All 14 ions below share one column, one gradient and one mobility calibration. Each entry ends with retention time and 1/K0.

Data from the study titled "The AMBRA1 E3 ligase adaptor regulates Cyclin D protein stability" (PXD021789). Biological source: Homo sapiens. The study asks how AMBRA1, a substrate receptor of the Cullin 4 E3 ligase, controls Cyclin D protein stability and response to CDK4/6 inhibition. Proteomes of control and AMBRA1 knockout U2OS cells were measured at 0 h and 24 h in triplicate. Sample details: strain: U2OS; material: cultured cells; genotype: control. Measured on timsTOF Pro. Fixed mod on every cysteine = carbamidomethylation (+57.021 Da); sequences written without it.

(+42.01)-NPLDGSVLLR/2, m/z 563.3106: 18.9 min, 1/K0 0.905
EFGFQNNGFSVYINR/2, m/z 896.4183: 26.1 min, 1/K0 1.118
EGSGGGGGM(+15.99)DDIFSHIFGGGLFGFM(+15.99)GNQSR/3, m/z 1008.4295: 35.4 min, 1/K0 1.055
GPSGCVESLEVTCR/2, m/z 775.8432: 14.5 min, 1/K0 1.027
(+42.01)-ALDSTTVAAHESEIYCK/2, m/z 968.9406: 16.7 min, 1/K0 1.229
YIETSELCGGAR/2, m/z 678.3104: 12.4 min, 1/K0 0.967
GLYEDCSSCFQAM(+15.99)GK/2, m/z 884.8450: 13.8 min, 1/K0 1.080
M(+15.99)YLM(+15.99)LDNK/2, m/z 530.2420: 12.2 min, 1/K0 0.870
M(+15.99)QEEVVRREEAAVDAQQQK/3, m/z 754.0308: 9.6 min, 1/K0 0.946
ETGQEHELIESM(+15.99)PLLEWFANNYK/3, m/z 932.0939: 33.9 min, 1/K0 1.020
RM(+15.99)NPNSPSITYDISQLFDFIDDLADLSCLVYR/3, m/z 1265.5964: 47.1 min, 1/K0 1.201
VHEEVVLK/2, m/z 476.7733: 6.9 min, 1/K0 0.855
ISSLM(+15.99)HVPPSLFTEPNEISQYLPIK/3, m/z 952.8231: 33.3 min, 1/K0 1.025
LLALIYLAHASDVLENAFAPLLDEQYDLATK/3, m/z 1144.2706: 46.9 min, 1/K0 1.244